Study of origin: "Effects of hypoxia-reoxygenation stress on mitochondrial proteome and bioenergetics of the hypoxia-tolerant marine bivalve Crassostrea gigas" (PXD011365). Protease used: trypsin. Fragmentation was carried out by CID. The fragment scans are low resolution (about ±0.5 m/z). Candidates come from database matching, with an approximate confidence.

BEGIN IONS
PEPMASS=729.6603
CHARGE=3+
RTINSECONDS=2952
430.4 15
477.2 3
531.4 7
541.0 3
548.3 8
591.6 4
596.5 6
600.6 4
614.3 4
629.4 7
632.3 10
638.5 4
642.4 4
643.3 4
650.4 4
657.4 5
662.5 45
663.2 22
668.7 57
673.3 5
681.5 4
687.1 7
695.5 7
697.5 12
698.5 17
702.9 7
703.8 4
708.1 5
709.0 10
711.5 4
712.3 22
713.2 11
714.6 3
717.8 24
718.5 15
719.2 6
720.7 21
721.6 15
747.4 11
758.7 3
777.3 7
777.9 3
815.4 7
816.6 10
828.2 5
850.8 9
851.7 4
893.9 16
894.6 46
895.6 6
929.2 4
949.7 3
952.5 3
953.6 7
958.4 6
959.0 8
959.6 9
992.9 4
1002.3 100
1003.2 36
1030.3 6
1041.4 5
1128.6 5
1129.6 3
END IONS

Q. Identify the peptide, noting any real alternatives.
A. ALSESM(ox)EDLDYEDELAGKR
Confidence: 0.98

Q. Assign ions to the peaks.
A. 673.3 = y6, 541.0 = y9^2, 712.3 = y12^2, 850.8 = y14^2, 893.9 = y15^2, 1002.3 = y17^2, 668.7 = y17^3

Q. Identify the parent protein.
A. Ankyrin-2 (CGI_10019530, K1Q086), residues 1342 to 1360; the same sequence is also encoded elsewhere (other genes: 1).

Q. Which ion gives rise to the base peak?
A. m/z 1002.3: y17^2, the last 17 residues (SESMEDLDYEDELAGKR), charge 2+.